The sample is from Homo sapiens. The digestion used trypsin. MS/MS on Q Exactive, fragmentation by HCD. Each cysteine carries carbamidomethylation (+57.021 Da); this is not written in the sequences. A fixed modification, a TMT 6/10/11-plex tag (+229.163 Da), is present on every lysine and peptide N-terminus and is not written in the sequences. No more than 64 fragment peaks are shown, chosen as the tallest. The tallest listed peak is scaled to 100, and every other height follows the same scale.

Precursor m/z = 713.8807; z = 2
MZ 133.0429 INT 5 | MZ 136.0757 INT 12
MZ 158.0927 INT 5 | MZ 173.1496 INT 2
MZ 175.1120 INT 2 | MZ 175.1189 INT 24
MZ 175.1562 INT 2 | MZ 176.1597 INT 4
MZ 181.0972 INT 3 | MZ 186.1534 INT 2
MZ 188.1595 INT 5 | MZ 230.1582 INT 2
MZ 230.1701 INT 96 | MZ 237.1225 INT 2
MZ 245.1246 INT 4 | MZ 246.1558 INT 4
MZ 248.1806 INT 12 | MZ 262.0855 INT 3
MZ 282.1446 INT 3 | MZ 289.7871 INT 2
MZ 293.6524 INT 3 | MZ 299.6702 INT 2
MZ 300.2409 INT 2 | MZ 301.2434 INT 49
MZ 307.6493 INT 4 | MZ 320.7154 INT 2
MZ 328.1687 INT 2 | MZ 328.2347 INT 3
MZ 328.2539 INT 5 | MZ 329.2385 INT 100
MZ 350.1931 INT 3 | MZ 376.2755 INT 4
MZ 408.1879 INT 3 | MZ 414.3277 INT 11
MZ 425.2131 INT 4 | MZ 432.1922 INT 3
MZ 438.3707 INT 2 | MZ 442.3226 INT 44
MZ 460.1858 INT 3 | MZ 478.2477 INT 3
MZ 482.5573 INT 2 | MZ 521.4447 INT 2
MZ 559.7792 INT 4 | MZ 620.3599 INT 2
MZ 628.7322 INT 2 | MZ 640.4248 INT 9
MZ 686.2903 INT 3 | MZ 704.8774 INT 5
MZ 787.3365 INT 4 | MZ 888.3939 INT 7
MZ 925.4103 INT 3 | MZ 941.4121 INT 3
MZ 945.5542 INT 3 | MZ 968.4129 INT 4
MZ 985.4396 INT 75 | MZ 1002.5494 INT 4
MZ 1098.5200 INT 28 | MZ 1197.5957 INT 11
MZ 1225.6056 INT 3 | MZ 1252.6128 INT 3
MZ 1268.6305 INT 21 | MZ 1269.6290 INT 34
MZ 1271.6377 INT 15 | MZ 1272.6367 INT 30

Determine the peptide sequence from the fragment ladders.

The precursor ion (m/z 713.8807, charge 2+) has a neutral mass of 1425.747 Da.

Reading the y ions from the C-terminus, with water plus a proton (19.018) as the start:
y1 175.1189: +156.1011 = R
y3 425.2131: +250.0942 = possibly S + Y
y5 686.2903: +261.0772 = possibly C(+57.02) + T, or M(+15.99) + N
y6 787.3365: +101.0462 = T
y7 888.3939: +101.0574 = T
y8 985.4396: +97.0457 = P
y9 1098.5200: +113.0804 = L/I
Intact peptide (MH+) less the final y ion: 328.23 = V with the terminal +229.16

Reading the b ions from the N-terminus, with a proton (1.007) as the start:
b1 329.2385: +328.2312 = V with the terminal +229.16
b2 442.3226: +113.0841 = L/I
b4 640.4248: +198.1022 = possibly P + T
b? 1002.5494: +362.1246 = an unassigned stretch
Remainder from the last b ion to MH+ minus water: 406.19 = an unassigned stretch

From these steps alone: VLPTT{261.0772}{250.0942}R. Each L may be isoleucine.

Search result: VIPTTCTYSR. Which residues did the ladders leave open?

261.0772 Da is C[+57.0215]T, whose residues add up to 261.078.
250.0942 Da is YS, whose residues add up to 250.095.
Its calculated mass is 1425.749 Da, and the precursor gives 1425.747.

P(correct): 99%
Annotated peaks:
329.24 → b1
230.17 → cleaved tag
985.44 → y8
301.24 → a1
442.32 → b2
1098.52 → y9
175.12 → y1
136.08 → imm. Y
414.33 → a2
640.42 → b4
888.39 → y7
704.88 → precursor-18^2
158.09 → y1-17
133.04 → imm. C(cam)
1002.55 → b7
245.12 → y2-17
787.34 → y6
425.21 → y3
968.41 → y8-17
460.19 → internal-PTTC
408.19 → y3-17
686.29 → y5
262.09 → internal-TC